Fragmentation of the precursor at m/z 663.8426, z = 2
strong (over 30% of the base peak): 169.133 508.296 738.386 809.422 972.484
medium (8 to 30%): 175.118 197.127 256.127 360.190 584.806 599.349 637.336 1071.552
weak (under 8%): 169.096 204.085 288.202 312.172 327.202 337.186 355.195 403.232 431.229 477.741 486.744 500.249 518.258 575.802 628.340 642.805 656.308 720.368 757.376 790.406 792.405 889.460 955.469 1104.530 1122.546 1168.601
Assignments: y1+ +R at 175.118 | y4+ +PVH at 508.296 | y5+ +E at 637.336 | y6+ +T at 738.386 | y7+ +A at 809.422 | y8+ +Y at 972.484 | y8++ at 486.744 | y9+ +V at 1071.552 | y10+ +P at 1168.601 | y10++ at 584.806 | b3+ +SAP at 256.127 | b4+ +V at 355.195 | b5+ +Y at 518.258 | y6-H2O+ at 720.368 | y8-H2O++ at 477.741 | y10-H2O++ at 575.802 | b4-H2O+ at 337.186 | b5-H2O+ at 500.249 | a4+ at 327.202 | internal AP at 169.096 | internal PV-CO at 169.133 | internal PV at 197.127 | internal PVY at 360.190 | internal APVY at 431.229
Possible peptides:
1. SAPVYATEPVHR (high)
Modifications: none; Explained intensity: 88%; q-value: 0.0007; Residues the ladder does not order: S1-A2, P9-H11

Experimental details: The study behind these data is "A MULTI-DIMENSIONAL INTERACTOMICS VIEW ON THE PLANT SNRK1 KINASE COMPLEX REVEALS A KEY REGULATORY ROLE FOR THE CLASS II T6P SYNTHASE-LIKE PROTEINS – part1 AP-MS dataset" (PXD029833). Sample: Arabidopsis thaliana. Proteins were proteolysed with trypsin.